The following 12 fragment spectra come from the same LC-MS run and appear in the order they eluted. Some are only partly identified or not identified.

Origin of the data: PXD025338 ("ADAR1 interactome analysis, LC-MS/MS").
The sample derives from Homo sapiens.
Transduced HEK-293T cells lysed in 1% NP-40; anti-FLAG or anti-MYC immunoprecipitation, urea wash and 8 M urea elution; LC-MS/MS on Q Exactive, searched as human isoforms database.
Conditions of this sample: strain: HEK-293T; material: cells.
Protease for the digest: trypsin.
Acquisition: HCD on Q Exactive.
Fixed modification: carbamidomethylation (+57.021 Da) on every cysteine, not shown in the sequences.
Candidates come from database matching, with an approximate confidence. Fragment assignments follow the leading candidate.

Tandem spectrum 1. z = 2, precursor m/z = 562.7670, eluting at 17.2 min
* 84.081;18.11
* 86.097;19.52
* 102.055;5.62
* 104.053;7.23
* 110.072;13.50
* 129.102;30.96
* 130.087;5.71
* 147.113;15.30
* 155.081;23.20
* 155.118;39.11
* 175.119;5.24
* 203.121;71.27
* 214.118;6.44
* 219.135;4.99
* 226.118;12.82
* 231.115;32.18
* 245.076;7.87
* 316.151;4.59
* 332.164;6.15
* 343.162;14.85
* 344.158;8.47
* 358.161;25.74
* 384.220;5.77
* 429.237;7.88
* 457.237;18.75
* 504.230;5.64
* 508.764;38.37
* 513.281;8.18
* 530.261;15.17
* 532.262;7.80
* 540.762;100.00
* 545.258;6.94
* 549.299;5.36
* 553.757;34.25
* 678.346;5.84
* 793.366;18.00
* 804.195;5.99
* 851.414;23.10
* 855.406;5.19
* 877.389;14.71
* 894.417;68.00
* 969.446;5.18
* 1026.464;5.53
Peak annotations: 203.12 a2, 894.42 y8, 553.76 parent-H2O^2, 231.12 b2, 129.10 y1-H2O, 84.08 Imm-K-NH3, 793.37 y7, 147.11 y1, 877.39 y8-NH3, 104.05 Imm-M, 332.16 b3, 678.35 y6, 130.09 y1-NH3, 504.23 y9-H2O^2, 102.06 Imm-E, 549.30 y5
Interpretation: VMTDESGK(carb)SK (prob. 0.90)
Theoretical neutral mass: 1123.5179 Da; Precursor mass error: +1.3 ppm

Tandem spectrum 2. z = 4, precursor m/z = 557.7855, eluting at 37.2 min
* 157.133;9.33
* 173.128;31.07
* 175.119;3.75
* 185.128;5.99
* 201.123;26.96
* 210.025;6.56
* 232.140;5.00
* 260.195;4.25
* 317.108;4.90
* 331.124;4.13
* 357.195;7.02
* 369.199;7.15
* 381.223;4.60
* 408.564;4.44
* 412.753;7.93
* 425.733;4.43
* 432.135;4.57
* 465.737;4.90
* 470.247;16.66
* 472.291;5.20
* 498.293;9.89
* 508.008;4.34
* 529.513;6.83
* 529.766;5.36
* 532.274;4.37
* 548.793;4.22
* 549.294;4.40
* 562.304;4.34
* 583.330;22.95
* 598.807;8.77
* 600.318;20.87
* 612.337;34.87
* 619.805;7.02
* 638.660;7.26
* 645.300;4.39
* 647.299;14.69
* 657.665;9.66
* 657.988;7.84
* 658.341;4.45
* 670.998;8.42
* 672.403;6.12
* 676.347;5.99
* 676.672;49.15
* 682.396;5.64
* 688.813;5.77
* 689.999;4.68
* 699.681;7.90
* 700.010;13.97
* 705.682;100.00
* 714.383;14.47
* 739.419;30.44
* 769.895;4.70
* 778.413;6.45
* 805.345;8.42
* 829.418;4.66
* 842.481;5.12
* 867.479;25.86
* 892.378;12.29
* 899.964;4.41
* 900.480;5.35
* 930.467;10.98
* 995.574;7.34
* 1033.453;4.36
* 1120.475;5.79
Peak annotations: 705.68 y20^3, 676.67 y19^3, 612.34 y11^2, 173.13 a2, 739.42 y7, 201.12 b2, 867.48 y8, 583.33 y5, 600.32 y16^3, 470.25 y4, 714.38 y13^2, 930.47 b18^2, 498.29 y9^2, 657.67 y18^3, 995.57 y9, 638.66 y17^3, 369.20 y3, 357.20 PMK internal, 529.51 y20^4, 778.41 y14^2, 682.40 y6, 529.77 y20^4+i, 232.14 y2, 317.11 SGGN(deam) internal, 769.90 y14-NH3^2, 408.56 y11^3, 425.73 y8-NH3^2, 899.96 y16^2, 175.12 y1
Interpretation: ISGGN(deam)DKQGFPMKQGVLTHGR (prob. 0.90)
Theoretical neutral mass: 2227.1168 Da; Precursor mass error: -1.7 ppm; From protein: Small ribosomal subunit protein eS6 (RPS6, P62753)

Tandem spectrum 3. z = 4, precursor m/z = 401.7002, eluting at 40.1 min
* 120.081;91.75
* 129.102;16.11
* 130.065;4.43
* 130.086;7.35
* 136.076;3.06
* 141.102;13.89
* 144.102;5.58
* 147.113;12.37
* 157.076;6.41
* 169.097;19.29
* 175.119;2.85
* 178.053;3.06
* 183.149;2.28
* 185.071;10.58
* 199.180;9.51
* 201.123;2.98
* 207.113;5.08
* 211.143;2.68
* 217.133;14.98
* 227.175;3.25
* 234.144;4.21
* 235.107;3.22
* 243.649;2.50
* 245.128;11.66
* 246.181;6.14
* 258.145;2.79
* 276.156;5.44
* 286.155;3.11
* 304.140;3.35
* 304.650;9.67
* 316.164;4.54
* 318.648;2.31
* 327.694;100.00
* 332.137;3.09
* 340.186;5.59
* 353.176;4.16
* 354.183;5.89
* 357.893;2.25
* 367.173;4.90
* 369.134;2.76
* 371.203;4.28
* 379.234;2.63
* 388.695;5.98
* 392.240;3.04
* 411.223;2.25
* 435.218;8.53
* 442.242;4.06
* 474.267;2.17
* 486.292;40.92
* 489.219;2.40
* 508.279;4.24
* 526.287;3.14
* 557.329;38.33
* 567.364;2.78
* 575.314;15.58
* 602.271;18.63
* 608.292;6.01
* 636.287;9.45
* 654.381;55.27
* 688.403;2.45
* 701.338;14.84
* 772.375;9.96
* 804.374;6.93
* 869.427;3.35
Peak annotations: 120.08 Imm-F, 602.27 y5, 129.10 a2, 701.34 y6, 147.11 y1, 772.38 y7, 636.29 PAVCAH internal, 435.22 y8^2, 130.09 y1-NH3, 608.29 b11-H2O^2, 316.16 FPA internal, 371.20 y3, 234.14 y2, 442.24 y4, 869.43 y8, 369.13 CAH internal, 489.22 GGRW(diox) internal
Interpretation: VGGRW(diox)FPAVCAHSK (prob. 0.80)

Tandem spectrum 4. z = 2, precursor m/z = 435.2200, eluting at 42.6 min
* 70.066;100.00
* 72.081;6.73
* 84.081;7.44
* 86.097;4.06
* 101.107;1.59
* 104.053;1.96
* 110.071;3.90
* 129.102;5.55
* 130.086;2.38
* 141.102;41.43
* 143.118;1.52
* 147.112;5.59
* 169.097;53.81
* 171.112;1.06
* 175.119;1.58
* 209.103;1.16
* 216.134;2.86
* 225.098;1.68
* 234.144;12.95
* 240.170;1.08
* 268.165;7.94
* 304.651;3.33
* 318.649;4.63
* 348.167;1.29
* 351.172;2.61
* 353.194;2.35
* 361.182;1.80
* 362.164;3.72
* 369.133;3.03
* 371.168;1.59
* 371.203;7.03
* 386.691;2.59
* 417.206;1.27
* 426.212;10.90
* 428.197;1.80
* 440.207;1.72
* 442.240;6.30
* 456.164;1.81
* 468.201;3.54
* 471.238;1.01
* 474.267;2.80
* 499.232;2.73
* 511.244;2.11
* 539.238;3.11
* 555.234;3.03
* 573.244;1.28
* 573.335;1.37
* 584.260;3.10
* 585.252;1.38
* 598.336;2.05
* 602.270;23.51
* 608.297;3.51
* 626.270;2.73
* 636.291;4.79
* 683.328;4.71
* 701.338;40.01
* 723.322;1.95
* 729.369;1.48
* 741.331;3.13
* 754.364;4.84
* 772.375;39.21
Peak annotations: 70.07 Imm-P, 169.10 b2, 141.10 a2, 701.34 y6, 772.38 y7, 602.27 y5, 234.14 y2, 426.21 parent-H2O^2, 268.17 b3, 84.08 Imm-K-NH3, 371.20 y3, 72.08 Imm-V, 442.24 y4, 147.11 y1, 129.10 y1-H2O, 754.36 y7-H2O, 636.29 b6, 683.33 y6-H2O, 318.65 b6^2, 110.07 Imm-H, 362.16 b7^2, 468.20 VCAH internal, 608.30 a6, 584.26 y5-H2O, 369.13 CAH internal, 216.13 y2-H2O, 499.23 b5, 351.17 y6^2, 386.69 y7^2, 130.09 y1-NH3, 353.19 y3-H2O, 723.32 b7, 456.16 CAHS internal, 428.20 b4, 225.10 HS internal, 101.11 Imm-K, 143.12 AV-CO internal, 209.10 AH internal, 240.17 a3, 171.11 AV internal, 471.24 a5
Interpretation: PAVCAHSK (prob. 0.99)
Theoretical neutral mass: 868.4225 Da; Precursor mass error: +3.4 ppm; From protein: Double-stranded RNA-specific adenosine deaminase (ADAR, P55265); Specificity: one end was not made by the enzyme

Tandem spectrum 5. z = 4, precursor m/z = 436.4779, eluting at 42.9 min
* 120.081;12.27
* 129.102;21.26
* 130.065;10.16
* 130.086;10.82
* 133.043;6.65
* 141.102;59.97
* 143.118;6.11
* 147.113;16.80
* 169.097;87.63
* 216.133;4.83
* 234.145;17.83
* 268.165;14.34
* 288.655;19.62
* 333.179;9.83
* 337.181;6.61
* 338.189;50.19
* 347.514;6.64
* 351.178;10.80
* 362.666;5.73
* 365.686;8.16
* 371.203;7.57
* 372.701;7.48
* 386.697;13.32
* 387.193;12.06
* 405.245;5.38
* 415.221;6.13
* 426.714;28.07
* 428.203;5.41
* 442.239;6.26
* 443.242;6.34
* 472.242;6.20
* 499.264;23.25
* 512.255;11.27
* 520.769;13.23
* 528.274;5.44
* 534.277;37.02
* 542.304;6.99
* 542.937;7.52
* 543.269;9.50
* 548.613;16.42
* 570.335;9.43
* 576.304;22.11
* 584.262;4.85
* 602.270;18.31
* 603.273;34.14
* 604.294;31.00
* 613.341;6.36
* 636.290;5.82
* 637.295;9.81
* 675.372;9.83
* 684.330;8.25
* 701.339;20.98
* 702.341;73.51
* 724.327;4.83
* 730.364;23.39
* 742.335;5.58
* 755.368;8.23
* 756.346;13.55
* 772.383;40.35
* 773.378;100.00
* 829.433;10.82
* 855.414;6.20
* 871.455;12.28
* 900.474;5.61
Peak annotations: 773.38 y6, 129.10 a2, 147.11 y1, 548.61 y14^3, 268.17 PAV internal, 756.35 y6-NH3, 520.77 y9^2, 871.46 b8, 120.08 Imm-F, 387.19 y6^2, 512.26 y9-NH3^2, 130.09 y1-NH3, 755.37 y6-H2O, 542.30 y4, 133.04 Imm-C(cam), 347.51 y9^3, 613.34 y5, 855.41 y7-NH3, 472.24 y8^2, 636.29 PAVCAH internal, 405.25 y3
Interpretation: VGGRWFPAVCAHSK(carb)K (prob. 0.85)
Theoretical neutral mass: 1741.8835 Da; Precursor mass error: -0.6 ppm; From protein: Double-stranded RNA-specific adenosine deaminase (ADAR, P55265)

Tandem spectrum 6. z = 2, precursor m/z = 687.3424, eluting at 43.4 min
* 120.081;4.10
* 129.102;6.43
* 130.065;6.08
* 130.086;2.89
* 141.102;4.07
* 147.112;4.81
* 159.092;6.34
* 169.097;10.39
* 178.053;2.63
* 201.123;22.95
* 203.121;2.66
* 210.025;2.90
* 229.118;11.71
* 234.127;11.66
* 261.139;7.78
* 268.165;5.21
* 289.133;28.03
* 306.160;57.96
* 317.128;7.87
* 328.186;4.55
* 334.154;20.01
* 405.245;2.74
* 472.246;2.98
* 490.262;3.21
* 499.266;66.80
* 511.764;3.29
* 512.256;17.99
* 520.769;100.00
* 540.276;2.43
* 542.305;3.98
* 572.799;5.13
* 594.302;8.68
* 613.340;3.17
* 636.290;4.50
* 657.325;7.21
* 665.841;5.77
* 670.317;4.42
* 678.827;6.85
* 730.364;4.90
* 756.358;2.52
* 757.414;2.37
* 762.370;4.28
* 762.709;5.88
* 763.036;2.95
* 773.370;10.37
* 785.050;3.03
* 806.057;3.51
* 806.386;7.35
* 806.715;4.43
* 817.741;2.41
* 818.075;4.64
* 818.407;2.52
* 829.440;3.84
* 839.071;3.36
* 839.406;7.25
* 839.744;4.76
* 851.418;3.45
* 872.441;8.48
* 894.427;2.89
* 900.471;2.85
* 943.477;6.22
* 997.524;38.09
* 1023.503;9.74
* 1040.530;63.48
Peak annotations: 520.77 y9^2, 1040.53 y9, 306.16 a2, 334.15 b2, 512.26 y9-NH3^2, 169.10 PA internal, 773.37 y6, 1023.50 y9-NH3, 594.30 y10^2, 872.44 y7, 678.83 parent-NH3^2, 129.10 y1-H2O, 159.09 Imm-W, 943.48 y8, 268.17 PAV internal, 147.11 y1, 636.29 PAVCAH internal, 120.08 Imm-F, 141.10 PA-CO internal, 542.31 y4, 511.76 y9-H2O^2, 613.34 y5, 472.25 y8^2, 130.09 y1-NH3, 405.25 y3
Interpretation: WFPAVCAHSK(carb)K (prob. 0.85)
Theoretical neutral mass: 1372.6710 Da; Precursor mass error: -0.6 ppm; From protein: Double-stranded RNA-specific adenosine deaminase (ADAR, P55265)

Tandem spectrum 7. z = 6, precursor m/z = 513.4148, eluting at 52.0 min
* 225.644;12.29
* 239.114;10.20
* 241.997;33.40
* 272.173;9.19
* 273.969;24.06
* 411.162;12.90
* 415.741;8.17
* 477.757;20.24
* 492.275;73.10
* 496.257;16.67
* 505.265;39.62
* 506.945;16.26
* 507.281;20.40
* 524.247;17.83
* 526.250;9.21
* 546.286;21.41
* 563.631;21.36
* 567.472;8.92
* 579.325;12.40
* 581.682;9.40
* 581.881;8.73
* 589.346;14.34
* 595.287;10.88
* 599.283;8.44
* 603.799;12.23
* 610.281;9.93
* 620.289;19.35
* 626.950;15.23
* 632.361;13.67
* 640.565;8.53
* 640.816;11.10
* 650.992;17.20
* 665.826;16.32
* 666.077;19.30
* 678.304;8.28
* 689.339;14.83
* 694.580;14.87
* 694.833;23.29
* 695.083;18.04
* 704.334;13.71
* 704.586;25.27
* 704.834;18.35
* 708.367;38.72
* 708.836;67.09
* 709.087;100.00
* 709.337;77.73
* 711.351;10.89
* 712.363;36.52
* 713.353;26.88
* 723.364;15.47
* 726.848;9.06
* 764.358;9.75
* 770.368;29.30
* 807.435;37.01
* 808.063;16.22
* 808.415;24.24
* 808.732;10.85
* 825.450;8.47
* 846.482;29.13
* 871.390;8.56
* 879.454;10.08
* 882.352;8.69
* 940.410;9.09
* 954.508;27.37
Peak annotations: 708.37 y5, 807.44 y6, 770.37 y19^3, 954.51 y7, 546.29 y8^2, 563.63 y13^3, 477.76 y7^2, 650.99 y15^3, 808.06 y20^3, 689.34 y16^3, 411.16 GDTH internal, 579.33 y4, 225.64 y3^2, 603.80 y9^2, 595.29 y9-NH3^2
Interpretation: ATAGDTHLGGEDFDNRLVN(deam)HFVEEFKR (prob. 0.75) or ATAGDTHLGGEDFDN(deam)RLVNHFVEEFKR (prob. 0.10)
From protein: Heat shock 70 kDa protein 1A (HSPA1A, P0DMV8)

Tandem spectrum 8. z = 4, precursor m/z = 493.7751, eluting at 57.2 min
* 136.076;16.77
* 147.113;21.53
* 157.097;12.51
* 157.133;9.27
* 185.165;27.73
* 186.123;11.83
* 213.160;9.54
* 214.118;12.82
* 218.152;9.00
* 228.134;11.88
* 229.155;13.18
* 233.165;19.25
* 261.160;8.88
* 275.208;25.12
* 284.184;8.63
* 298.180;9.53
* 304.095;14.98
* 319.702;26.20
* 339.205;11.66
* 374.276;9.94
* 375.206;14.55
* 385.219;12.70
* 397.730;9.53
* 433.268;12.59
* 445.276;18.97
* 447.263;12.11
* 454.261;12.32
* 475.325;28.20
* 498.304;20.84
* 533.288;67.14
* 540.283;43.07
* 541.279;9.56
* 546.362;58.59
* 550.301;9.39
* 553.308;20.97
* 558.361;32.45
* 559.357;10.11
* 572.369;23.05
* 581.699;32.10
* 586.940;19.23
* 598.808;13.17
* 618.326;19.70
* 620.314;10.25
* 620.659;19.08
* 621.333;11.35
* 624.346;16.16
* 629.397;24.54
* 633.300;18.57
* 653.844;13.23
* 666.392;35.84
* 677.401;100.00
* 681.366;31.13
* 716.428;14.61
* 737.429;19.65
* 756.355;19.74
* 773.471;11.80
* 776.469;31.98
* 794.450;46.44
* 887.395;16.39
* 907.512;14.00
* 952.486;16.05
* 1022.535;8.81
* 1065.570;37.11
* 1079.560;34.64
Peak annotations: 677.40 y6, 533.29 b11^2, 546.36 y5, 794.45 b8, 540.28 y10^2, 1065.57 b11, 666.39 b6, 1079.56 y10, 776.47 y7, 475.33 y4, 275.21 y2, 147.11 y1, 498.30 b4, 618.33 y12^2, 737.43 b7, 304.10 GDM internal, 907.51 y8, 653.84 y13^2, 598.81 b12^2, 214.12 GVG internal, 385.22 b3, 157.10 GV internal, 454.26 y8^2, 447.26 b9^2, 228.13 AGV internal, 339.21 y6^2, 374.28 y3, 298.18 b5^2, 397.73 b8^2, 1022.54 y9
Interpretation: LN(deam)RLPAAGVGDMVMATVKK (prob. 0.90)
Theoretical neutral mass: 1971.0645 Da; Precursor mass error: +3.4 ppm; From protein: Large ribosomal subunit protein uL14 (RPL23, P62829)

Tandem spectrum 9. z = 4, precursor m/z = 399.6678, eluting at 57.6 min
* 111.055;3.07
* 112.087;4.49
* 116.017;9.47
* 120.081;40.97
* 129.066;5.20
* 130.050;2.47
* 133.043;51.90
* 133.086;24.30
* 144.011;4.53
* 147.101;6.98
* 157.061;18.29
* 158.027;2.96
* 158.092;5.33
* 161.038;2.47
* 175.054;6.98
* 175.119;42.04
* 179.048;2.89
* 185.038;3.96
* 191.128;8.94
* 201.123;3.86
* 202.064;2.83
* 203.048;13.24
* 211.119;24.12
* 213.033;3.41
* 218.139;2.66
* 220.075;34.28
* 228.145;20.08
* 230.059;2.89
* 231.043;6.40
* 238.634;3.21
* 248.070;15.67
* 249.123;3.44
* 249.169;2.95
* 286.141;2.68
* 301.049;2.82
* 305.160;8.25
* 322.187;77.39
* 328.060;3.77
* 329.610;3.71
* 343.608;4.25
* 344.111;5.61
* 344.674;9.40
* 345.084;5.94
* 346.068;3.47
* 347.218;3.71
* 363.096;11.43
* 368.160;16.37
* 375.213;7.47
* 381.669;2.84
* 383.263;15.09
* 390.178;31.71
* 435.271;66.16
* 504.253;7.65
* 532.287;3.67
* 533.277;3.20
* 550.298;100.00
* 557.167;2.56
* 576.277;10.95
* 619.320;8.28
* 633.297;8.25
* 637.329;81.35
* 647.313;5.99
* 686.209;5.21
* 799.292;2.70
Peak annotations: 550.30 y4, 637.33 y5, 322.19 y2, 435.27 y3, 133.04 Imm-C(cam), 175.12 y1, 120.08 Imm-F, 220.08 CS-CO internal, 390.18 y6-H2O^2, 211.12 b2-NH3, 228.15 b2, 248.07 CS internal, 363.10 CSD internal, 619.32 y5-H2O, 305.16 y2-NH3, 375.21 b3, 345.08 CSD-H2O internal, 158.09 y1-NH3, 686.21 b5, 112.09 Imm-R-NH3, 343.61 b5^2, 347.22 a3, 532.29 y4-H2O, 230.06 CS-H2O internal, 799.29 b6, 218.14 y3^2, 557.17 b4
Interpretation: ARFEELCSDLFR and an iron(III) ion in place of three protons (+52.911 Da), position not fixed by the fragments (prob. 0.90)

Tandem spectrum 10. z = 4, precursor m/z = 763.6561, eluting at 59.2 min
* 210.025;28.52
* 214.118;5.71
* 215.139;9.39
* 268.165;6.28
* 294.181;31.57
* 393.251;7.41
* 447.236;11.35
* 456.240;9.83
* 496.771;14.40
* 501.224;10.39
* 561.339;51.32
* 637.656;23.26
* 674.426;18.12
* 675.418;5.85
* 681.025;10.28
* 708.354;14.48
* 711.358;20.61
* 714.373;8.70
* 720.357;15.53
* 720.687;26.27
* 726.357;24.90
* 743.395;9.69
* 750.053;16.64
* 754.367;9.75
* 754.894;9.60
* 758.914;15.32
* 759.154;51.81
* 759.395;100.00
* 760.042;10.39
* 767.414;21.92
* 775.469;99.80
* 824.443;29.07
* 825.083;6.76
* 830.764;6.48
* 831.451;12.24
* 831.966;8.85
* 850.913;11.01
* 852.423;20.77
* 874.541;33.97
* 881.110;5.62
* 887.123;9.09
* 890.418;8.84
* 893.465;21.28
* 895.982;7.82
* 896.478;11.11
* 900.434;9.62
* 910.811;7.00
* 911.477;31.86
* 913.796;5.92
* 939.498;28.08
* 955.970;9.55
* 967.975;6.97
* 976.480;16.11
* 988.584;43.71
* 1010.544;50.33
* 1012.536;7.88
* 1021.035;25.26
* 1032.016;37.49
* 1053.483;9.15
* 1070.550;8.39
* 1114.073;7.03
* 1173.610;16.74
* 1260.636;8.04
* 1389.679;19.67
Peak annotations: 759.40 parent-NH3^4, 775.47 y7, 759.15 parent-H2O^4, 561.34 y5, 988.58 y9, 874.54 y8, 294.18 y2, 939.50 y18^2, 1021.04 y19^2, 767.41 y15^2, 674.43 y6, 758.91 y15-NH3^2, 831.45 y16^2, 896.48 y17^2+i, 681.03 y19^3, 215.14 TL internal, 887.12 b25^3, 1070.55 y20^2, 1012.54 y19-NH3^2, 895.98 y17^2, 393.25 y3, 1114.07 y21^2, 268.17 PAV internal, 214.12 NV internal
Interpretation: (carb)-ACARPLISVYSEKGESSGKNVTLPAVFK (prob. 0.40)

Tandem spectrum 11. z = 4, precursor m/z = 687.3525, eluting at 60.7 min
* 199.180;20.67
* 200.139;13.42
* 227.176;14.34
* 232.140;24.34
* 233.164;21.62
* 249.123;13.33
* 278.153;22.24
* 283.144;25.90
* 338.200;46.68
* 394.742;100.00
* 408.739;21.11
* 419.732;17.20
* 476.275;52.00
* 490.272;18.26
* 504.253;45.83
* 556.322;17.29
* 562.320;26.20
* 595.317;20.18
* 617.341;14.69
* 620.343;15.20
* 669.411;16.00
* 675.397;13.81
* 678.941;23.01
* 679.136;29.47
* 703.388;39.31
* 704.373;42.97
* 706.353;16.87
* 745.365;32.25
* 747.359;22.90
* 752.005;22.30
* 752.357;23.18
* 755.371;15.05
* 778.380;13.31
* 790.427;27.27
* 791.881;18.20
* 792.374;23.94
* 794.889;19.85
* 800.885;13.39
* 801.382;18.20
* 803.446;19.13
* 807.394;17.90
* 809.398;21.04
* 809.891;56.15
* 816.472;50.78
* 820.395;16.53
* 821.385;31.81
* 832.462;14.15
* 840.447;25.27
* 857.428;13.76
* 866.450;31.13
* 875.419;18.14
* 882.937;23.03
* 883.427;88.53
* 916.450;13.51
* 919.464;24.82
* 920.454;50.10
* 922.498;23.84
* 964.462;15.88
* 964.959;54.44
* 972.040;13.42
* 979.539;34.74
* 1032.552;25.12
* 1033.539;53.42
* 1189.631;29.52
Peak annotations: -
Interpretation: none found

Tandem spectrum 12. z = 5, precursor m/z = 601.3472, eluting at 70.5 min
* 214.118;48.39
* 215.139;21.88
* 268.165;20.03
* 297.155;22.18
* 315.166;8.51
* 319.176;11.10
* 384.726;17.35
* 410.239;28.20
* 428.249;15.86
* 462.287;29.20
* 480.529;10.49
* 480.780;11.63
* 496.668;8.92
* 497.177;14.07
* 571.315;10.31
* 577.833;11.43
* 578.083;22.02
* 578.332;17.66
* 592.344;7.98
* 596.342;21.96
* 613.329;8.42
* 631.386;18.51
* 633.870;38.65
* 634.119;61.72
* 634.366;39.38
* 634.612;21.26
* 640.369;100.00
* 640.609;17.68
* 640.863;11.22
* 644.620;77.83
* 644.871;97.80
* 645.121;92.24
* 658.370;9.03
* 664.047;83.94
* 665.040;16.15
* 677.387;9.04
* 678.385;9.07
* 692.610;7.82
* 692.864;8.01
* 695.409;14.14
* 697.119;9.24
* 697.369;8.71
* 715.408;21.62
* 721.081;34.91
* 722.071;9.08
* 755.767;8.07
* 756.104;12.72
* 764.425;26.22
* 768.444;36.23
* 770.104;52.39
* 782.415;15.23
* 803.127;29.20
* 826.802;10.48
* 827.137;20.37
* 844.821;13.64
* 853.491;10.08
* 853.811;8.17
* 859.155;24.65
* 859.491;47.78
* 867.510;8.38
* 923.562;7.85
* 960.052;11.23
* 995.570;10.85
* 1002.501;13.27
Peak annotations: 640.37 y16^3, 664.05 y17^3, 770.10 y19^3, 214.12 b2, 859.49 y22^3+i, 768.44 y6, 721.08 y18^3, 803.13 y20^3, 410.24 b4-H2O, 859.16 y22^3, 297.16 b3-H2O, 596.34 b6, 215.14 TL internal, 827.14 y21^3+i, 268.17 PAV internal, 631.39 y5, 578.33 b6-H2O, 384.73 y6^2, 428.25 b4, 695.41 b7, 960.05 y16^2, 319.18 FK(carb) internal, 995.57 y17^2, 826.80 y21^3, 678.39 b7-NH3, 315.17 b3, 867.51 y7
Interpretation: NVTLPAVFK(carb)APIRPDIVNFVHTNLRK (prob. 0.40)